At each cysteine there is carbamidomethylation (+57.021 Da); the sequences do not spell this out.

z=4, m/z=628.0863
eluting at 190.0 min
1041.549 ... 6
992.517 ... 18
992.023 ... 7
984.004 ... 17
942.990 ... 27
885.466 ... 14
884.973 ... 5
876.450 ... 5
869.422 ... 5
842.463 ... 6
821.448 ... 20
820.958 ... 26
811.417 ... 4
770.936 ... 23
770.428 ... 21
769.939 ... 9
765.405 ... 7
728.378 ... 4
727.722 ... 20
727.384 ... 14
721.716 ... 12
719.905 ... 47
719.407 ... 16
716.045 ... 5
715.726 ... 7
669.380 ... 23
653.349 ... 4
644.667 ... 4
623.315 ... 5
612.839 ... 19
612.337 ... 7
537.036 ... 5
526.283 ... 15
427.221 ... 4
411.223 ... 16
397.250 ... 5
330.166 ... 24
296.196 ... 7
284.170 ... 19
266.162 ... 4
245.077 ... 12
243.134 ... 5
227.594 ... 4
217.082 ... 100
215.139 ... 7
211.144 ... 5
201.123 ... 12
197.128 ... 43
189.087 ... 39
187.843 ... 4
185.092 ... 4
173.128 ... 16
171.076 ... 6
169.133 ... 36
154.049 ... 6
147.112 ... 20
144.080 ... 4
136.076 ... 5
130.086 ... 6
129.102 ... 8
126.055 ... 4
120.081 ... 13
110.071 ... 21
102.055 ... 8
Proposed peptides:
* SELPVVDETTTLLNERN[Deamidated]SLLHK: toss-up
* SELPVVDETTTLLN[Deamidated]ERNSLLHK: toss-up
Same sequence; the site is what is uncertain.
Protein: Metal transporter CNNM4 (CNNM4, Q6P4Q7); Protein positions: 747-768; Precursor neutral mass: 2508.316 Da
Explained peaks for the first candidate:
102.055 E immonium
110.071 H immonium
129.102 y1-H2O
130.086 y1-NH3
147.112 y1
169.133 PV-CO internal
173.128 SL-CO internal
189.087 a2
197.128 PV internal
201.123 SL internal
211.144 LP internal
215.139 TL internal
217.082 b2
243.134 EL internal
245.077 DE internal
266.162 y2-H2O
284.170 y2
296.196 PVV internal
330.166 b3
397.250 y3
411.223 PVVD internal
427.221 b4
526.283 b5
612.839 y10 2+
669.380 y11 2+
719.905 y12 2+
727.384 y19 3+
727.722 y19 3+ 13C
770.428 y13 2+
770.936 y13 2+ 13C
820.958 y14 2+
869.422 b8
885.466 y15 2+
942.990 y16 2+
984.004 y17-NH3 2+
992.517 y17 2+

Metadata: The sample is from Homo sapiens. The peptides result from digestion with trypsin. The data were collected using HCD fragmentation.